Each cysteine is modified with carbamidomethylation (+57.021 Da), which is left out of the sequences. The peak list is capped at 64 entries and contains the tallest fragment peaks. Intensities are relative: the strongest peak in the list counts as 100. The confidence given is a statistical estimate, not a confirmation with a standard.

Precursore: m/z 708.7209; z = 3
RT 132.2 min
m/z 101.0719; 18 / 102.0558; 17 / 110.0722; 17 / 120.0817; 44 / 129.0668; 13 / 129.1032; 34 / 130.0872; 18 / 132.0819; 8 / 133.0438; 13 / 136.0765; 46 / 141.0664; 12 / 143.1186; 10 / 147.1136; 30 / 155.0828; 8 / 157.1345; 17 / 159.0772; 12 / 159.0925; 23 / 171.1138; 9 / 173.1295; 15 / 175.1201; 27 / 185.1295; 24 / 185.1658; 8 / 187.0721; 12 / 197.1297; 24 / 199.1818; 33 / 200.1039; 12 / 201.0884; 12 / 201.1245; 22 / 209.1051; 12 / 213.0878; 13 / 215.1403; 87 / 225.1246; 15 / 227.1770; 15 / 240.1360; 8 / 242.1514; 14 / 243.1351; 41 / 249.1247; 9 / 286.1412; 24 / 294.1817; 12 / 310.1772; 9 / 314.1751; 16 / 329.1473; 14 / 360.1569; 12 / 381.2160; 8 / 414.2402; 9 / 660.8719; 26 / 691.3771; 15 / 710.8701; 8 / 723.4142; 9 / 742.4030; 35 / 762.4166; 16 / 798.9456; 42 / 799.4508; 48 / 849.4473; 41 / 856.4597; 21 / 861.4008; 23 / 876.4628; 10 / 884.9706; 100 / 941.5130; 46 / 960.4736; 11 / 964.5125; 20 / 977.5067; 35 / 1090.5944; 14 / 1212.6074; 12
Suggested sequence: ELIGDLYSIRPELSYSLR
Conf.: high, 90%
Mods: none; Elemental formula: C96H154N24O30; Precursor error: +6.9 ppm; Matched intensity: 54%; Cleavages seen: 8 of 17; Species: Candida albicans
Assigned peaks: 175.1201 -> y1; 964.5125 -> y8; 660.8719 -> y11++; 742.4030 -> y12++; 798.9456 -> y13++; 856.4597 -> y14++; 884.9706 -> y15++; 941.5130 -> y16++; 243.1351 -> b2; 849.4473 -> y7-H2O; 876.4628 -> y15-NH3++; 225.1246 -> b2-H2O; 102.0558 -> a1; 215.1403 -> a2; 143.1186 -> int(IG-CO); 171.1138 -> int(IG); 173.1295 -> int(SI-CO); 199.1818 -> int(LI-CO); 201.1245 -> int(SI); 227.1770 -> int(LI); 286.1412 -> int(IGD); 136.0765 -> Y immonium; 799.4508 -> y13++ isotope

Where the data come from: The sample derives from Candida albicans. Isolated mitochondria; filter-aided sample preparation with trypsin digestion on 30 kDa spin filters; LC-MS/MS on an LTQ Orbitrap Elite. The sample: material: isolated mitochondria; extract: FASP trypsin digest. The digestion used trypsin. The instrument was LTQ Orbitrap Elite, and the fragmentation method was HCD.